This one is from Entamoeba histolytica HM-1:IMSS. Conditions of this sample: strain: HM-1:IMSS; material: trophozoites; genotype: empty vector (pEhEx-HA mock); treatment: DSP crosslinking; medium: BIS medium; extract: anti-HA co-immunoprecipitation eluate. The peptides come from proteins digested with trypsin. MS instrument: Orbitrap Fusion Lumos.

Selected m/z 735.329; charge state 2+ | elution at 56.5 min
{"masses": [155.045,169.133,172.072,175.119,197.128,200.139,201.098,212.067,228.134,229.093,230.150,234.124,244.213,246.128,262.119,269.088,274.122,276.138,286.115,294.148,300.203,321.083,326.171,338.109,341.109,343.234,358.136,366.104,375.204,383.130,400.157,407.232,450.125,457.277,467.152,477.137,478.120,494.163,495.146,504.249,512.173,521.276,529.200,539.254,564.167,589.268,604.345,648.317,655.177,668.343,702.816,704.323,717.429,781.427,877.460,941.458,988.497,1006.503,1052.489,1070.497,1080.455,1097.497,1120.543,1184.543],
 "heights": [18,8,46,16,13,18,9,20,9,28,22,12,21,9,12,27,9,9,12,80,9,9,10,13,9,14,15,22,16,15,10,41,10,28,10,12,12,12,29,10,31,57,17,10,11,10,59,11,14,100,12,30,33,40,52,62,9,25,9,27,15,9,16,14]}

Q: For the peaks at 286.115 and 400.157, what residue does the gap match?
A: The observed gap, 114.042, agrees with the residue mass of asparagine (N), 114.043.

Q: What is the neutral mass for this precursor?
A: 1468.643 Da, i.e. (m/z − 1.00728) × 2.

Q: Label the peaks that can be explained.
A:
ion	m/z
y2	294.148
y3	407.232
y4	521.276
y5	668.343
y6	781.427
y7	941.458
y8	1070.497
y9	1184.543
b2	172.072
b3	286.115
b4	400.157
b5	529.200
y2-CH4SO	230.150
y2-H2O	276.138
y3-CH4SO	343.234
y4-CH4SO	457.277
y4-NH3	504.249
y5-CH4SO	604.345
y6-CH4SO	717.429
y7-CH4SO	877.460
y8-CH4SO	1006.503
y8-H2O	1052.489
y9-CH4SO	1120.543
b2-NH3	155.045
b3-NH3	269.088
b4-NH3	383.130
b5-NH3	512.173
internal NL-CO	200.139
internal NN-CO	201.098
internal NL	228.134
internal NN	229.093
internal FN-CO	234.124
internal C(cam)I-CO	246.128
internal FN	262.119
internal C(cam)I	274.122
internal NNE	358.136
internal IFN	375.204

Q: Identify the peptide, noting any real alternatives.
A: {"GNNNEC(cam)IFNLM(ox)K": "99%"}

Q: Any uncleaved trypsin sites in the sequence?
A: None.

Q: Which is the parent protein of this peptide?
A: Small ribosomal subunit protein uS2 (EHI_081410, C4M5A0), residues 47 to 58.